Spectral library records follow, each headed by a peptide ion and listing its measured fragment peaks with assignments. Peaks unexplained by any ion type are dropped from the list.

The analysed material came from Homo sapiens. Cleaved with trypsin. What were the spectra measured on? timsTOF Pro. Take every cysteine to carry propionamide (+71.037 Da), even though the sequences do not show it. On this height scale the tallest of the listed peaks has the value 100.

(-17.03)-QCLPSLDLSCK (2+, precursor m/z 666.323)
258.094 8 a2
280.168 3 internal LPS-H2O
286.087 16 b2
298.177 5 internal LPS
321.165 8 y2
399.171 17 b3
408.194 17 y3
413.203 13 internal PSLD
458.229 2 y8-H2O(2+)
467.242 68 y8(2+)
521.278 10 y4
523.786 9 y9(2+)
526.288 3 internal PSLDL
613.322 3 internal PSLDLS
618.295 3 y5-H2O
619.282 3 y5-NH3
636.303 31 y5
749.388 26 y6
818.404 2 y7-H2O
836.418 27 y7
915.460 5 y8-H2O
933.470 100 y8
1046.556 5 y9
P(correct): 99%

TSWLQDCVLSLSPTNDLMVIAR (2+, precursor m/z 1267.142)
359.240 26 y3
458.308 36 y4
470.241 10 b4-H2O
488.245 11 b4
589.348 12 y5
616.313 18 b5
817.462 13 y7
877.384 9 a7
888.371 10 b7-NH3
905.386 14 b7
1004.448 26 b8
1080.060 12 y19(2+)
1117.533 24 b9
1118.535 31 b9 M+1
1129.594 100 y10
1204.572 8 b10
1216.636 62 y11
1258.633 22 parent-NH3(2+)
1299.635 32 b11-H2O
1329.715 14 y12
1416.741 24 y13
1529.842 19 y14
P(correct): 99%

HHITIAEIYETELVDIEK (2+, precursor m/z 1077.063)
275.128 72 b2
370.198 42 b3-H2O
388.215 58 b3
389.239 28 y3
504.266 23 y4
602.338 43 b5
603.339 50 y5
673.384 100 b6
802.416 66 b7
825.439 28 b14(2+)
882.943 29 b15(2+)
915.501 78 b8
1008.534 42 y17(2+)
1060.542 41 b9-H2O
1068.059 43 parent-H2O(2+)
1068.545 24 parent-NH3(2+)
P(correct): 99%